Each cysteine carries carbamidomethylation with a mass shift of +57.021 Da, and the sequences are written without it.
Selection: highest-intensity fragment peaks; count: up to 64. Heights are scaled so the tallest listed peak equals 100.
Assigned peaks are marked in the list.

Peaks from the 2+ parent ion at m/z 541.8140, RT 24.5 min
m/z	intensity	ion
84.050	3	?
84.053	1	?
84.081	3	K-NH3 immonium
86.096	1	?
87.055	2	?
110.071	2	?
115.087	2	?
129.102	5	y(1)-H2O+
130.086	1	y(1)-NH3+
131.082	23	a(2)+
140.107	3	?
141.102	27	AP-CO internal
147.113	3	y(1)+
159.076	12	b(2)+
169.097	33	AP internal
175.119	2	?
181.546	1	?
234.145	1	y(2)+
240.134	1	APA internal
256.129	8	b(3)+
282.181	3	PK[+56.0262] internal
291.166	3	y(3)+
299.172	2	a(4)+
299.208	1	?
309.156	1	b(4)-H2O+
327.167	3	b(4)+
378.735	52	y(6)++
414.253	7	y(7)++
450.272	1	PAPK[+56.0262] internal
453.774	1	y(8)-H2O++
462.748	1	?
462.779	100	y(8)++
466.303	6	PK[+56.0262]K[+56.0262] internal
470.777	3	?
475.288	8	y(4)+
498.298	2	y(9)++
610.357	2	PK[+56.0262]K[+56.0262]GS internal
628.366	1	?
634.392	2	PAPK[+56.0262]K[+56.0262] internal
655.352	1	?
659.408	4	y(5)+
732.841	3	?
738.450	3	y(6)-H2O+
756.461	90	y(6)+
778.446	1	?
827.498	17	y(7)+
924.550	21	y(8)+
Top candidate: SAPAPK[+56.0262]K[+56.0262]GSK, 0.90
PTMs: propionylation on K6 and propionylation on K7; Chemical formula: C48H83N13O15; Monoisotopic mass: 1081.6132 Da; Precursor mass error: +0.3 ppm; Intensity explained: 94%; Backbone bonds with an ion: 9 of 9; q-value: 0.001; Observed mass: 1081.613 Da; Residues whose order the peaks leave open: none

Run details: Organisms in this study: Escherichia coli and Homo sapiens. Conditions of this sample: strain: A549; material: cells; treatment: 4% formaldehyde fixation; dose: 1 mM labeling reagent; time: 30 min labeling; medium: Ham's F-12K with 10% FBS. Protease: trypsin. These are HCD spectra acquired on Orbitrap Eclipse.